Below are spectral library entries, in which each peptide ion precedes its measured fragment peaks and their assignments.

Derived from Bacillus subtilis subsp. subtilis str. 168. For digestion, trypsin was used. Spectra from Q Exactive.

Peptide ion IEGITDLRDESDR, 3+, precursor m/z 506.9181
102.056 185 Imm-E
108.239 102
117.305 87
143.118 412 int(GI-CO)
145.696 88
171.114 152 int(GI)
175.120 899 y1
212.000 564
212.024 73
215.139 999 a2
224.041 591
243.135 409 b2
255.511 85
300.154 236 b3
377.174 100 y3
415.967 83
445.723 102 y7++
450.265 93
638.807 516 y11++
639.319 277
694.935 102
703.328 260 y12++
Confidence: 0.99

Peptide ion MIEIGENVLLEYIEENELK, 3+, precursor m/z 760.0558
102.056 338 Imm-E
104.017 303
104.053 224 Imm-M
120.081 85
129.103 136 y1-H2O
130.086 125 y1-NH3
136.076 880 Imm-Y
147.059 115
147.113 216 y1
159.077 77
172.116 154
175.120 240
185.165 130
187.072 102
199.181 79
210.456 119
213.087 114
215.139 293
217.137 706 a2
227.175 112
229.119 80
243.134 583
244.093 85
245.132 278 b2
249.160 165
260.197 147 y2
274.188 383
310.177 72
312.156 76
356.219 95 int(IEI)
372.183 89 y6-H2O++
374.176 284 b3
403.230 128
437.117 115
443.721 102
503.285 140 y4
513.269 72
534.269 387
581.185 70
632.332 176 y5
633.407 221
663.315 830
731.410 99
762.382 999
787.367 206 b7
790.195 384
862.447 122
874.452 258 y7
875.465 728
886.438 460 b8
919.246 109
999.521 96 b9
1004.507 543
1037.513 393 y8
1046.304 251
1048.286 487
1057.636 625
1117.596 187
1160.385 276
1166.561 442 y9
1279.645 340 y10
1392.724 72 y11
1401.523 83
2038.957 77
Confidence: 0.99

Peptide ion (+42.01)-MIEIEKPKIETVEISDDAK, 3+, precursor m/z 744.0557
102.056 77 Imm-E
104.054 98 Imm-M
129.103 810 y1-H2O
130.087 144 y1-NH3
145.061 76
146.064 270 a1
147.113 276 y1
173.130 61
174.059 149 b1
187.143 56
192.070 222
197.129 79
200.141 69 y2-H2O
201.123 108 y2-NH3
210.597 206
215.140 469 int(IE-CO)
218.151 628 y2
224.042 82
226.155 182 int(KP)
229.118 62 int(VE)
240.135 246 int(EK-H2O)
243.135 811 int(IE)
258.145 69 int(EK)
287.143 859 b2
301.062 66
318.095 54 int(SDD)
330.168 77 int(ETV)
333.179 179 y3
372.178 68 int(EIE)
416.187 693 b3
443.254 78 int(IETV)
529.272 99 b4
535.236 243 y5
572.708 57
596.381 65
648.326 303 y6
725.418 82
738.391 52 precursor-NH3+++
762.369 156
777.365 417 y7
786.928 230 y14++
838.515 51
864.425 74
876.433 140 y8
948.452 247
977.487 239 y9
1029.062 165 y18++
1029.550 105
1047.512 72
1106.521 231 y10
1107.542 62
1162.559 71
1167.672 89
1219.620 88 y11
1275.636 61
1444.744 239 y13
1444.769 343
1683.883 104 y15-H2O
1701.906 292 y15
1725.840 91
1814.989 605 y16
1926.008 268 y17-H2O
1944.029 999 y17
2057.111 228 y18
Confidence: 0.99

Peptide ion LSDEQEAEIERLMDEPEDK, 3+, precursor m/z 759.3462
104.017 165
110.072 250
120.081 149
129.102 263 y1-H2O
130.086 128 y1-NH3
136.076 863
147.113 396 y1
171.112 100
173.129 469 a2
174.058 89
175.120 158
190.036 116
192.070 168
201.124 356 b2
203.067 122 int(SD)
207.113 264
209.893 340
215.138 111
217.082 89 int(DE-CO)
224.041 284
226.057 93
227.103 172 int(EP)
227.176 113
235.111 167
242.150 106
245.077 155 int(DE)
251.103 141
262.139 369 y2
279.098 259
290.034 168
298.140 114 b3-H2O
306.119 325
308.118 83
316.152 162 b3
317.191 322
332.111 104 int(SDE)
342.132 94 int(DEP)
350.136 278
364.150 118
385.220 106
488.237 459 y4
536.327 92
589.347 83
599.270 120 y5-H2O
617.277 314 y5
633.375 615
752.851 89
783.471 82
835.418 117
844.436 482
848.483 122
852.399 303 y14++
861.483 165
978.501 84
980.950 101 y16++
1001.013 232
1058.524 97
1344.623 102
1574.742 507 y13
1704.767 327
1814.832 216 y15-NH3
1831.845 225 y15
2075.906 780 y17
2162.945 999 y18
Confidence: 0.99